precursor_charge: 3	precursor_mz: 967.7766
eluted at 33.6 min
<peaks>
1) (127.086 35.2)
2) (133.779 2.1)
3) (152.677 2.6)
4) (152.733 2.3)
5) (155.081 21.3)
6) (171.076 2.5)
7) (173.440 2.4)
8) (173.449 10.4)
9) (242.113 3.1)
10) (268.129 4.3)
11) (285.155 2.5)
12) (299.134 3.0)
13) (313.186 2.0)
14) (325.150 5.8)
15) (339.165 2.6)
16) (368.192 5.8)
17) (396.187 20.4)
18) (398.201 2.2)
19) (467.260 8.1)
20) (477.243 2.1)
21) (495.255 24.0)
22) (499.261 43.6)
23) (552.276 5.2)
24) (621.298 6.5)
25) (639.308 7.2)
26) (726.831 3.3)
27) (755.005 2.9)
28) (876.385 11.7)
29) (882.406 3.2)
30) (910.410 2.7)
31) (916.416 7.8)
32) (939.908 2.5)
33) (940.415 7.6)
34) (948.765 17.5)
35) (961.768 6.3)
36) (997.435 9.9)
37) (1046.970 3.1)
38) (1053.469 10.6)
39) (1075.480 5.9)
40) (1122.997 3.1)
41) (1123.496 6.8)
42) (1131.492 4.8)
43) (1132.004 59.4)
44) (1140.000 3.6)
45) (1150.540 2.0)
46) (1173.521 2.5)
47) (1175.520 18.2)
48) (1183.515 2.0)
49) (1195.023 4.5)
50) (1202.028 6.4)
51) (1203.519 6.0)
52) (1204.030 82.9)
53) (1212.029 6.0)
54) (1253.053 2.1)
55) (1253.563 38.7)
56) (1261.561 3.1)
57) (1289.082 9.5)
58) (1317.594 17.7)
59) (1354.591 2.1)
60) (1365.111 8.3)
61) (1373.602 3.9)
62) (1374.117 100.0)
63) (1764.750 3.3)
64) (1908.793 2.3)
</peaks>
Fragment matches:
127.086: a2
155.081: b2
171.076: internal P[Oxidation]G
242.113: internal P[Oxidation]GA
268.129: b3
285.155: internal GAVG
299.134: y6-NH3^2+
325.150: b4
339.165: internal PP[Oxidation]GA
368.192: a5
396.187: b5
398.201: internal P[Oxidation]GAVG
467.260: a6
477.243: b6-H2O
495.255: b6
499.261: y5
552.276: b7
621.298: b8-H2O
639.308: b8
726.831: y15^2+
876.385: y18^2+
882.406: y9
916.416: b21-NH3^2+
940.415: y20^2+
948.765: y31^3+
961.768: prec-H2O^3+
997.435: y21^2+
1046.970: y22^2+
1053.469: y11
1075.480: y23^2+
1122.997: y24-H2O^2+
1123.496: y24-NH3^2+
1132.004: y24^2+
1150.540: b14
1175.520: y25^2+
1195.023: y26-H2O^2+
1202.028: b27^2+
1204.030: y26^2+
1253.563: y27^2+
1289.082: y28^2+
1317.594: y29^2+
1365.111: y30-H2O^2+
1374.117: y30^2+
Possible sequences:
- GPP[Oxidation]GAVGSP[Oxidation]GVNGAP[Oxidation]GEAGRDGNPGNDGPP[Oxidation]GR (moderate, 70%)
Measured neutral mass: 2900.308 Da

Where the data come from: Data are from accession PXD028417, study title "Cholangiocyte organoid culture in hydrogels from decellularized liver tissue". organism=Homo sapiens. The sample: run type: medium control; material: liver extracellular matrix hydrogel without cells; medium: human liver extracellular matrix hydrogel. Proteins were cut into peptides with trypsin. Fragmentation was carried out by HCD, with Orbitrap Fusion as the instrument.